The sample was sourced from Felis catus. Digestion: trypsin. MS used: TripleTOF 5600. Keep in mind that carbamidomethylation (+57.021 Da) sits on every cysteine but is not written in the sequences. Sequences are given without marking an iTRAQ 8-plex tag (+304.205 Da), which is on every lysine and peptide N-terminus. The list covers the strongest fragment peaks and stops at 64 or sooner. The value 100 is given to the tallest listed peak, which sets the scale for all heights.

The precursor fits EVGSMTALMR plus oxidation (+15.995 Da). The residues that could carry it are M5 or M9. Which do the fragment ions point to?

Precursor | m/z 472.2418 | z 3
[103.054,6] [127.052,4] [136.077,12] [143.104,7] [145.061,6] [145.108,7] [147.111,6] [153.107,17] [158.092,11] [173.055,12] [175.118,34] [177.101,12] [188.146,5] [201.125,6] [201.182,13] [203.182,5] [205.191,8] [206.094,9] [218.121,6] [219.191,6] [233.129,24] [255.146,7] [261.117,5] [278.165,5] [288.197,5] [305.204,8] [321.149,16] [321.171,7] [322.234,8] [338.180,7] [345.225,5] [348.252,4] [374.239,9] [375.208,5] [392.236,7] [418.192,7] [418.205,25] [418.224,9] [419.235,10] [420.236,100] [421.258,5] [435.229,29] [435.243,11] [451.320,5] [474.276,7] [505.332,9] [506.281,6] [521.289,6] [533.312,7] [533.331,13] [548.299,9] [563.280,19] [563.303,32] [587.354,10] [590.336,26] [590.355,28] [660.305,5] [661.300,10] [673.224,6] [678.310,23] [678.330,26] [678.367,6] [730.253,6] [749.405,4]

With the modification on M9 there is a fit to y3++ at 218.121, y3+ at 435.243 and y4+ at 506.281; with it on M5 there is not. M9 carries the modification: EVGSMTALM(+15.99)R.

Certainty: 0.90
Matched peaks:
| m/z | ion |
|---|---|
| 158.09 | y1-NH3+ |
| 175.12 | y1+ |
| 218.12 | y3++ |
| 418.21 | y3-NH3+ |
| 435.24 | y3+ |
| 505.33 | a2+ |
| 506.28 | y4+ |
| 533.33 | b2+ |
| 590.34 | b3+ |